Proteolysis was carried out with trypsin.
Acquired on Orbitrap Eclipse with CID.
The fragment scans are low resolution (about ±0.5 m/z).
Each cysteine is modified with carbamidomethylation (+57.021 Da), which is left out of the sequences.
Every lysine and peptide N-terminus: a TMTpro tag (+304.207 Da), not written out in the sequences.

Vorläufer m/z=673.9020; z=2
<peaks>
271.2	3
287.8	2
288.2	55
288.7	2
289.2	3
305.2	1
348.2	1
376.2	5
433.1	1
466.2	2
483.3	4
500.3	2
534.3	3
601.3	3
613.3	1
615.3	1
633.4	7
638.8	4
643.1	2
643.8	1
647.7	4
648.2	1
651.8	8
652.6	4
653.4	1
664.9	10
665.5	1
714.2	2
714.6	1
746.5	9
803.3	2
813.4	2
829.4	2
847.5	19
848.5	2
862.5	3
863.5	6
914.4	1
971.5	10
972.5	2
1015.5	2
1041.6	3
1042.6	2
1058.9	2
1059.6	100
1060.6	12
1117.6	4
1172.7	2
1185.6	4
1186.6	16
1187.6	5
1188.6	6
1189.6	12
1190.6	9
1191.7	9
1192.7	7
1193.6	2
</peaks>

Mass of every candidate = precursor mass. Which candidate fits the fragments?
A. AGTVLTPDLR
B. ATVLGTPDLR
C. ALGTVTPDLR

Answer: A, AGTVLTPDLR.

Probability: 99%
Peak assignments: {"y2": 288.2, "y4": 500.3, "y5": 601.3, "y9": 971.5, "b1": 376.2, "b3": 534.3, "b4": 633.4, "b5": 746.5, "b6": 847.5, "b8": 1059.6, "b9": 1172.7, "y2-NH3": 271.2, "y4-NH3": 483.3, "b8-H2O": 1041.6, "prec-H2O++": 664.9, "b6 13C": 848.5, "y9 13C": 972.5, "b8-H2O 13C": 1042.6, "b8 13C": 1060.6}